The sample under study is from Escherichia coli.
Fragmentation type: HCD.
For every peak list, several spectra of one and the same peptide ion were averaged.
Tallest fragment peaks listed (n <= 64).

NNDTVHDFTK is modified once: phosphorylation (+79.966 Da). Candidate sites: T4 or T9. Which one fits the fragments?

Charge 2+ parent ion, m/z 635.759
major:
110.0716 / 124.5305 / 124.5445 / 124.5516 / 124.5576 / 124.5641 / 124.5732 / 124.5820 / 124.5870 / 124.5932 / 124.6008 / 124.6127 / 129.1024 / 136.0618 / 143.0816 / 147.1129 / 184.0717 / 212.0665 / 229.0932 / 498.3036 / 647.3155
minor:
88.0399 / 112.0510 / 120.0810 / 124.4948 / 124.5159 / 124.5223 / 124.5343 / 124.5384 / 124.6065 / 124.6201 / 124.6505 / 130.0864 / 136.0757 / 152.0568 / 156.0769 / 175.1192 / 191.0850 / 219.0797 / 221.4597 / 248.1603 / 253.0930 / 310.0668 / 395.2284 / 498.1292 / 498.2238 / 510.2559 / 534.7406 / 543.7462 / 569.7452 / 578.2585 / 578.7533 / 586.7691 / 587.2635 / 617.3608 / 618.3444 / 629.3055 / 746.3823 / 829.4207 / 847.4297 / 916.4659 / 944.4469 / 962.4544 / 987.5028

Site: T4. Peptide: NNDT(ph)VHDFTK. T4, not T9, is consistent with y2+ at 248.1603, y5+ at 647.3155 and y6+ at 746.3823.

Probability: 0.99
Peak assignments: {"immonium D": 88.0399, "immonium H": 110.0716, "immonium F": 120.0810, "y1-H2O+": 129.1024, "y1-NH3+": 130.0864, "y1+": 147.1129, "b2-NH3+": 212.0665, "b2+": 229.0932, "y2+": 248.1603, "y3+": 395.2284, "y4+": 510.2559, "precursor-H3PO4++": 586.7691, "precursor-H3PO4++ iso1": 587.2635, "y5-H2O+": 629.3055, "y5+": 647.3155, "y6+": 746.3823, "y7-H3PO4+": 829.4207, "y8-H3PO4+": 944.4469}